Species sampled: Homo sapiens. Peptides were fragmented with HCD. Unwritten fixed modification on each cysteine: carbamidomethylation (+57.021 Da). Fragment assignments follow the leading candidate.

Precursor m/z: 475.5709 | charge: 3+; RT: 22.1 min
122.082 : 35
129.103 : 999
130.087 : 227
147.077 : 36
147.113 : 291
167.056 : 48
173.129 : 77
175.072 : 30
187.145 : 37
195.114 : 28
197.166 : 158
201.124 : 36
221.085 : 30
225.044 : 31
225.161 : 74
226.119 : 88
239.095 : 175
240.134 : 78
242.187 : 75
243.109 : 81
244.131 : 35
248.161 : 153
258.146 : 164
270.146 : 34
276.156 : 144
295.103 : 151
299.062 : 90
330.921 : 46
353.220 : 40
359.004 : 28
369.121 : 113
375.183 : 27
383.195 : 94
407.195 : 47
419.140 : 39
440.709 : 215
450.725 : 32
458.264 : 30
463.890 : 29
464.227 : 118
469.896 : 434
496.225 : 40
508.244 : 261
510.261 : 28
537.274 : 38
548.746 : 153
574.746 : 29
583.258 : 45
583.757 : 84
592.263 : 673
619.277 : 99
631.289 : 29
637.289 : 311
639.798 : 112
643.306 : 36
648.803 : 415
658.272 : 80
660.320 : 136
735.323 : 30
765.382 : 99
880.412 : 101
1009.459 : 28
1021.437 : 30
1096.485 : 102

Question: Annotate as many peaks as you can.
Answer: y1 (147.11); y2 (276.16); y3 (407.20); y4 (508.24); y5 (637.29); y6 (765.38); y6^2 (383.20); y7 (880.41); y7^2 (440.71); y8 (1009.46); y9 (1096.49); y9^2 (548.75); y10^2 (592.26); y11^2 (648.80); b2 (242.19); b6 (660.32); b11^2 (639.80); y1-H2O (129.10); y1-NH3 (130.09); y2-H2O (258.15); y5-H2O (619.28); y8-H2O^2 (496.23); y10-H2O^2 (583.26); b2-NH3 (225.16); b8-NH3^2 (450.73); b11-NH3^2 (631.29); precursor-NH3^3 (469.90); int SS-CO (147.08); int LS-CO (173.13); int SS (175.07); int LS (201.12); int DK (244.13); int SSED (419.14)

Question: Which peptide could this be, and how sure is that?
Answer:
#1 KLSSEDKETMEK (prob. 99%)

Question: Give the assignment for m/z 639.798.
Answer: m/z 639.798 is due to b11^2, that is, the first 11 residues (KLSSEDKETME), charge 2+.

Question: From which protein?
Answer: Endoplasmic reticulum chaperone BiP (HSPA5, P11021), residues 585 to 596.